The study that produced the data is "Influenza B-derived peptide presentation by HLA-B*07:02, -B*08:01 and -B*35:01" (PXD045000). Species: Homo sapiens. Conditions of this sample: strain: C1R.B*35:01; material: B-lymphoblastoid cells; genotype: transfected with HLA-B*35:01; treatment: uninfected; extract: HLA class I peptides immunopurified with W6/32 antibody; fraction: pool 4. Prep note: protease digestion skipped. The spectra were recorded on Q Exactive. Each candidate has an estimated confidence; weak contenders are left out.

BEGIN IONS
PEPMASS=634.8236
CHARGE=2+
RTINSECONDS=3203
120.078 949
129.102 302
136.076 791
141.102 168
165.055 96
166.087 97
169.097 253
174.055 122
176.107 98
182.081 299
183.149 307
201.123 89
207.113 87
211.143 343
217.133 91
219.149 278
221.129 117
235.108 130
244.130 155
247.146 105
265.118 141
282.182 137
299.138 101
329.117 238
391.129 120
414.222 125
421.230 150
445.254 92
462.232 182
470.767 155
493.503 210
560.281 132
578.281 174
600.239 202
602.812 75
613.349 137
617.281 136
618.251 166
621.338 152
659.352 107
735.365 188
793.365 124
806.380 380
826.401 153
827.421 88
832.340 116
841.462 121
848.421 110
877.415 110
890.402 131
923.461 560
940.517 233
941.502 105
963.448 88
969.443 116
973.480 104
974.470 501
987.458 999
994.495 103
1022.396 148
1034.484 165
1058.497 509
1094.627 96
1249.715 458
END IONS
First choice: LPAPPHIDVM[Oxidation]Y 0.99
Molecular formula: C59H89N13O16S
Calculated monoisotopic mass: 1267.6271 Da
Mass error: +4.4 ppm
Cleavages seen: 9 of 10
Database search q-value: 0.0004
Order not fixed by the main ion series: I7-D8
Interpreted peaks:
182.081  y1
329.117  y2
793.365  y6
890.402  y7
987.458  y8
1058.497  y9
578.281  y10^2
211.143  b2
282.182  b3
613.349  b6
841.462  b8
421.230  b8^2
940.517  b9
470.767  b9^2
265.118  y2-64
923.461  y8-64
969.443  y8-18
994.495  y9-64
183.149  a2
445.254  internal-PPHI
560.281  internal-PPHID
659.352  internal-PPHIDV
136.076  Imm-Y